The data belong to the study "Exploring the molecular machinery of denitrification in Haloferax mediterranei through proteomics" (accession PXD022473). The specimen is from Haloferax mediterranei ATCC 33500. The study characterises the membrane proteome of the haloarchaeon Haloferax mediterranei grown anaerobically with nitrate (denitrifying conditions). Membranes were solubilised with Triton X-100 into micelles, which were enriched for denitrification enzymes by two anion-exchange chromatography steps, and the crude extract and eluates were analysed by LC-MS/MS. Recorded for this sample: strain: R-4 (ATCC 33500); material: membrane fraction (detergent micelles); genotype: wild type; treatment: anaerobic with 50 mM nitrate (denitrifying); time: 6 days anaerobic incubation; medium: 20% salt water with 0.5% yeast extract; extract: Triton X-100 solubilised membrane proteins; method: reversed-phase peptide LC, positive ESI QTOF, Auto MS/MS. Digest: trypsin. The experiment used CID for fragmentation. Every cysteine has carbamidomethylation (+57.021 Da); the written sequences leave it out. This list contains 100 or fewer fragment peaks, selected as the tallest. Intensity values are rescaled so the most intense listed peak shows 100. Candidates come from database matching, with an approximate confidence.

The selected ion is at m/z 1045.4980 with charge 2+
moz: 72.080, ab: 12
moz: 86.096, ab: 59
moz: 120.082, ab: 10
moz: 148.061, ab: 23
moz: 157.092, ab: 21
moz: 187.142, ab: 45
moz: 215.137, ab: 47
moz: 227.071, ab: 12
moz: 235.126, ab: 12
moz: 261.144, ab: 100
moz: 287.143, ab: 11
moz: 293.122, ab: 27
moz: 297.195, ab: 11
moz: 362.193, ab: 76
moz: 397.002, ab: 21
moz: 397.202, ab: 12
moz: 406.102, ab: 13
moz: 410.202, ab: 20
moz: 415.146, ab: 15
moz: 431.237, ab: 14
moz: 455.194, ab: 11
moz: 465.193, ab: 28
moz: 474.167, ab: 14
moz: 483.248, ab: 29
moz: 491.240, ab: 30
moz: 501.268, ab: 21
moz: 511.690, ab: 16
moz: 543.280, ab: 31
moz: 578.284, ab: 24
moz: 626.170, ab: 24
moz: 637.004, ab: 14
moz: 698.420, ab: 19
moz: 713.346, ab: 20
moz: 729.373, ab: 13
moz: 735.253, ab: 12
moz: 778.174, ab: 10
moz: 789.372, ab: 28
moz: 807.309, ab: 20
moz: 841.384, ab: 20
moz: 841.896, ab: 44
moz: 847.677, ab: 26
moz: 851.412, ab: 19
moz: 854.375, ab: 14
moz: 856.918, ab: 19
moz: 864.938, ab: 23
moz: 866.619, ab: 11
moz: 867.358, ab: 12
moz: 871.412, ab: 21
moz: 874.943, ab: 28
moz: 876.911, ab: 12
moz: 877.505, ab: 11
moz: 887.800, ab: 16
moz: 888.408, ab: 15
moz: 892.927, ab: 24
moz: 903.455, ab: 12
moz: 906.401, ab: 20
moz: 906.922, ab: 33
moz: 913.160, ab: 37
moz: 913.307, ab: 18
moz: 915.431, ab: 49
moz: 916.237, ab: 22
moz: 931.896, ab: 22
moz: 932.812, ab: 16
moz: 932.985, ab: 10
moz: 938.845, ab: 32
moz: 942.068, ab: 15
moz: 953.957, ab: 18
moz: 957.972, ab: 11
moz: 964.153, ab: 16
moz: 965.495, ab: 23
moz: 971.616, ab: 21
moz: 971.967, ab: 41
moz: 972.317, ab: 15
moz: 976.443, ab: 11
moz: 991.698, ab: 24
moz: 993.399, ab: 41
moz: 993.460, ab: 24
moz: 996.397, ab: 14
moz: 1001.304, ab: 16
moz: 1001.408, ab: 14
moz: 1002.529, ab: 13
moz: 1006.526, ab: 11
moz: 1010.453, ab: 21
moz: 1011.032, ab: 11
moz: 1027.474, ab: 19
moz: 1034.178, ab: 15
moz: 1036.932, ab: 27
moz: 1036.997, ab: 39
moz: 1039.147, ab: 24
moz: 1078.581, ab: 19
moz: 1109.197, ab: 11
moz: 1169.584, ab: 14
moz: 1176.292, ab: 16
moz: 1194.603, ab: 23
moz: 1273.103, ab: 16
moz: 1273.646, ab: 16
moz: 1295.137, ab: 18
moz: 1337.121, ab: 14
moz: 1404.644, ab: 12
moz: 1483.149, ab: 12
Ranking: {"ATGSLAEVHVLDGDESFTLE": 0.90}
PTMs: none
Molecular formula: C90H140N22O35
Theoretical neutral mass: 2088.9851 Da
Protein match: UPF0173 metal-dependent hydrolase HFX_1354 (HFX_1354, I3R4A5)
Residues: 219-238
Species: Haloferax mediterranei
Neutral mass: 2088.981 Da
Peak assignments: 261.14 y2; 362.19 y3; 86.10 imm L/I; 915.43 b18(2+); 971.97 b19(2+); 1037.00 parent-17(2+); 483.25 b10(2+); 465.19 internal ESFT; 578.28 y5-18; 148.06 y1; 965.50 b10; 501.27 b6; 1078.58 b11; 729.37 b8; 72.08 imm V; 120.08 imm F